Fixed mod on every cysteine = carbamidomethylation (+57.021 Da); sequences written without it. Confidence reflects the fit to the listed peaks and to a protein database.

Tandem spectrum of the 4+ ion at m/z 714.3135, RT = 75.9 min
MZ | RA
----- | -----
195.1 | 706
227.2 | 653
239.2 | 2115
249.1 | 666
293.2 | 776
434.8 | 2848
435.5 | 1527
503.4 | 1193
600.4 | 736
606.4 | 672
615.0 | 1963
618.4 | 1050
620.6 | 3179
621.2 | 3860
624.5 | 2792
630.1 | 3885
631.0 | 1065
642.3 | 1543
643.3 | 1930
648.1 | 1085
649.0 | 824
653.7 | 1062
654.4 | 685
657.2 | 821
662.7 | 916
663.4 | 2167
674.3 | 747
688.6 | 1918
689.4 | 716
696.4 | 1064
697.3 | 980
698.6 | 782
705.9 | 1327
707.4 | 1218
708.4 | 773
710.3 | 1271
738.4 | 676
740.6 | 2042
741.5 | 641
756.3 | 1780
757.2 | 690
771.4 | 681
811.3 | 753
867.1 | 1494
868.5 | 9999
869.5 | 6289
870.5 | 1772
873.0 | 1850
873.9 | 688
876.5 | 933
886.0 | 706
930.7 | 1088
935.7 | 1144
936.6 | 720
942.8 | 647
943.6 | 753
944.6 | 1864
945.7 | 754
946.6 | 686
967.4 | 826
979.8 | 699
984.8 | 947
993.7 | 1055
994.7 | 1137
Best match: THSDSDILTNIEDPSSHVPEFSSSSK and a calcium ion in place of two protons (+37.947 Da), position not fixed by the fragments (90%)
Fragment annotation: 239.2 = b2; 434.8 = y8^2; 630.1 = b17^3; 642.3 = y6; 643.3 = b6; 688.6 = y13^2; 740.6 = b13^2; 756.3 = b7; 757.2 = b7 iso1; 771.4 = y7; 868.5 = y8; 873.0 = y24^3; 886.0 = y16^2; 944.6 = b17^2; 967.4 = y9; 993.7 = y18^2

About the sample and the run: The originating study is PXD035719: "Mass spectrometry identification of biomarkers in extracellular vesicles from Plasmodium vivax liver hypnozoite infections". Experimental condition: material: plasma extracellular vesicles. The enzyme used for digestion was trypsin. The fragmentation method was HCD, and the measurements were made on Orbitrap Fusion Lumos. Low-resolution MS/MS; allow 0.5 m/z on fragment masses.